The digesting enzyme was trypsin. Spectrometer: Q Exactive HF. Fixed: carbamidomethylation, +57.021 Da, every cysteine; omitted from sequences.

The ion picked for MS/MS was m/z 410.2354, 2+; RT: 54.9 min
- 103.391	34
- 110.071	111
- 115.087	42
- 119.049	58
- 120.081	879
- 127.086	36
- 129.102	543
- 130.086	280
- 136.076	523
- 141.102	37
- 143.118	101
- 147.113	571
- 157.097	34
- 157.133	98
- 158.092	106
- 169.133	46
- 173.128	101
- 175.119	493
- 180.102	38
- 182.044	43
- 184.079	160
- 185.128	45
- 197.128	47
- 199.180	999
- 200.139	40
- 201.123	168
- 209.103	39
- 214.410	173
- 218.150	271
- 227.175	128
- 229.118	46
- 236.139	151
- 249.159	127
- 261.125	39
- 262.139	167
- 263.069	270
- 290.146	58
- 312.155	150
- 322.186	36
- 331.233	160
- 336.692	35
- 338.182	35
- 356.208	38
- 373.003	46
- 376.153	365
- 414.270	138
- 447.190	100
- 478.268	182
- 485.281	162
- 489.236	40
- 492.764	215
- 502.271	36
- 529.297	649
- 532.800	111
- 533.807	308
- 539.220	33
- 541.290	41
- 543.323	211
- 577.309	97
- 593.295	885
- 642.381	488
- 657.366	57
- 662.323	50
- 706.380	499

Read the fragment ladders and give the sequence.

Precursor m/z 410.2354 at 2+ works out to 818.456 Da neutral mass.

Stepping through the y ions from the C-terminus, beginning from water plus a proton (19.018):
y1 147.113: +128.095 = K
y2 218.150: +71.037 = A
y3 331.233: +113.083 = L/I
y4 478.268: +147.035 = M(+15.99)
y5 593.295: +115.027 = D
y6 706.380: +113.085 = L/I
Final y -> MH+: 113.08 = L/I

b-ion series, N-terminus onward, starting at 1.007 (a proton):
b2 227.175: +226.168 = maybe L/I + L/I
b4 489.236: +262.061 = possibly D + M(+15.99), or M + M (order not shown)
Subtracting water and the last b ion from MH+: 312.22 = maybe R + R

Answer: the peptide is LLDM[+15.9949]LAK, with calculated mass 818.457 Da. The masses do not tell L from I, so that choice is not read from the ladders.

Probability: 99%
Ion assignments: y1-H2O (129.10), y1-NH3 (130.09), y1 (147.11), a2 (199.18), y2-H2O (200.14), y2-NH3 (201.12), y2 (218.15), b2 (227.18), y3 (331.23), int LDM[+15.9949] (376.15), y4-CH4SO (414.27), int DM[+15.9949]LA (447.19), y4 (478.27), b4 (489.24), y5-CH4SO (529.30), y5 (593.30), y6-CH4SO (642.38), y6 (706.38)